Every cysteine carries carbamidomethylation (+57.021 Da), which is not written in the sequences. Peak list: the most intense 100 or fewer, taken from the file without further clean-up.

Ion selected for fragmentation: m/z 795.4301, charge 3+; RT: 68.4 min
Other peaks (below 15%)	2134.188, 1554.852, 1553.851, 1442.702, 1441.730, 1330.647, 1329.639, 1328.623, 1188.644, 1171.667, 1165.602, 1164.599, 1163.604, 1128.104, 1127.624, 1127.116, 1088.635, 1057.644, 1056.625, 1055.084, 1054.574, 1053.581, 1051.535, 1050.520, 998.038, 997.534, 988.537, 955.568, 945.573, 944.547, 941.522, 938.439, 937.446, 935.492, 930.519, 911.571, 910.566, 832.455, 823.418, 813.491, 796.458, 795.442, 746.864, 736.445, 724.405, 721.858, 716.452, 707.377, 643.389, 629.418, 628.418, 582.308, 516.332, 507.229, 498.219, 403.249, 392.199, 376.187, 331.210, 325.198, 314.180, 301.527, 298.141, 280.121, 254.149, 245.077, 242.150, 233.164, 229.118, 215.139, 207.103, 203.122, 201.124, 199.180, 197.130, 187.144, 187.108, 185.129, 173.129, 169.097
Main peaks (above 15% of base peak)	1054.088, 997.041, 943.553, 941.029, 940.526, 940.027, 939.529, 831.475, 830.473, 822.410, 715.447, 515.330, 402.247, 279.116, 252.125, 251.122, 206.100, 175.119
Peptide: MFLDPARPGVEDLIDSIIAGVR
Est. probability: 99%
Mods: none
Chemical formula: C106H174N28O32S
Precursor error: +4.8 ppm
Bonds covered: 15 of 21
Precursor neutral mass: 2383.268 Da
Order taken from the database: P5-R7, P8-E11, G20-V21
Labelled peaks: internal PA (169.097) | internal SI-CO (173.129) | y1 (175.119) | internal IA (185.129) | internal SI (201.124) | internal LD (229.118) | internal IAG (242.150) | internal ED (245.077) | a2 (251.122) | a2 M+1 (252.125) | internal PGV (254.149) | b2 (279.116) | b2 M+1 (280.121) | y3-NH3 (314.180) | internal PAR (325.198) | y3 (331.210) | internal FLD (376.187) | b3 (392.199) | y4 (402.247) | y4 M+1 (403.249) | internal PGVED (498.219) | b4 (507.229) | y5 (515.330) | y5 M+1 (516.332) | y6 (628.418) | y6 M+1 (629.418) | y7 (715.447) | y7 M+1 (716.452) | y8 (830.473) | y8 M+1 (831.475) | y18-H2O(2+) (930.519) | y18(2+) (939.529) | y18(2+) M+1 (940.027) | y18(2+) M+2 (940.526) | y18(2+) M+3 (941.029) | y9 (943.553) | y19-NH3(2+) (988.537) | y19(2+) (997.041) | y19(2+) M+1 (997.534) | y19(2+) M+2 (998.038) | y20(2+) (1053.581) | y20(2+) M+1 (1054.088) | y21(2+) (1127.116) | y21(2+) M+1 (1127.624) | y11 (1171.667) | b12 (1328.623) | b13 (1441.730) | y15 (1553.851) | y15 M+1 (1554.852)

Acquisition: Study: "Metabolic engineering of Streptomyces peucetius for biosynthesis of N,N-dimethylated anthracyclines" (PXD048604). organism=Streptomyces peucetius subsp. caesius. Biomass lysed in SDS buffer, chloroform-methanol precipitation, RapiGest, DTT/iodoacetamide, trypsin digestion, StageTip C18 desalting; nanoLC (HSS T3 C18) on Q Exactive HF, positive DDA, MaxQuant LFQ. Proteins were subjected to digestion with trypsin. The instrument in this experiment was Q Exactive HF; ions were fragmented by HCD.